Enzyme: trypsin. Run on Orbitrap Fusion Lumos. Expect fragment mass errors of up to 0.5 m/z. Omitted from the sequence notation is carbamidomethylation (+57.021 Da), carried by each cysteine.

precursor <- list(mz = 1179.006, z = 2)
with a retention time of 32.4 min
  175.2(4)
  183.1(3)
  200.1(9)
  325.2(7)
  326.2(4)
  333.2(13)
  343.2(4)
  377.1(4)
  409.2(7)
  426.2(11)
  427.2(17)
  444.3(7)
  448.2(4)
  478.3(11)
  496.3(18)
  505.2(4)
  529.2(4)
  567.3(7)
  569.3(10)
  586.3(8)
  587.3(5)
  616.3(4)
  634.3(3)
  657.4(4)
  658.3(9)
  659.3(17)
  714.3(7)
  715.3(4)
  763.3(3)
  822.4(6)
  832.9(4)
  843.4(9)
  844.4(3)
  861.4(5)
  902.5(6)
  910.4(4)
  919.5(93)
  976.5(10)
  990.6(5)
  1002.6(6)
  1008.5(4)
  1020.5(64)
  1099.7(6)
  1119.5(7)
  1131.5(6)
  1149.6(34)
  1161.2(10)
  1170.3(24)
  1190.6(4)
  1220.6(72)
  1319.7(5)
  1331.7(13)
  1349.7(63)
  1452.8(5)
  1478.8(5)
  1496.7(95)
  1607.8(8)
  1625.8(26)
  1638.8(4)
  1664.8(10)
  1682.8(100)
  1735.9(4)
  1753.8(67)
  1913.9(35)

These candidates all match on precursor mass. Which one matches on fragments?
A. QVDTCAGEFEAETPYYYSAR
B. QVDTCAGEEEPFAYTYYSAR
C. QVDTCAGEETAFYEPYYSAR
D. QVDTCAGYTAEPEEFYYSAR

Chosen: A (QVDTCAGEFEAETPYYYSAR). Per candidate, the matched b and y ions number 19 for A, 14 for B, 13 for C and 11 for D.

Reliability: confident, 99%
Matched peaks: 175.2: y1; 200.1: a2; 325.2: b3-H2O; 333.2: y3; 343.2: b3; 426.2: b4-H2O; 427.2: b4-NH3; 444.3: b4; 478.3: y4-H2O; 496.3: y4; 586.3: b5-H2O; 657.4: b6-H2O; 658.3: b6-NH3; 659.3: y5; 714.3: b7-H2O; 822.4: y6; 832.9: y14-H2O++; 843.4: b8-H2O; 861.4: b8; 902.5: y7-NH3; 919.5: y7; 990.6: b9-H2O; 1002.6: y8-H2O; 1008.5: b9; 1020.5: y8; 1119.5: b10-H2O; 1131.5: y9-H2O; 1149.6: y9; 1170.3: parent-H2O++; 1190.6: b11-H2O; 1220.6: y10; 1319.7: b12-H2O; 1331.7: y11-H2O; 1349.7: y11; 1478.8: y12-H2O; 1496.7: y12; 1607.8: y13-H2O; 1625.8: y13; 1664.8: y14-H2O; 1682.8: y14; 1735.9: y15-H2O; 1753.8: y15; 1913.9: y16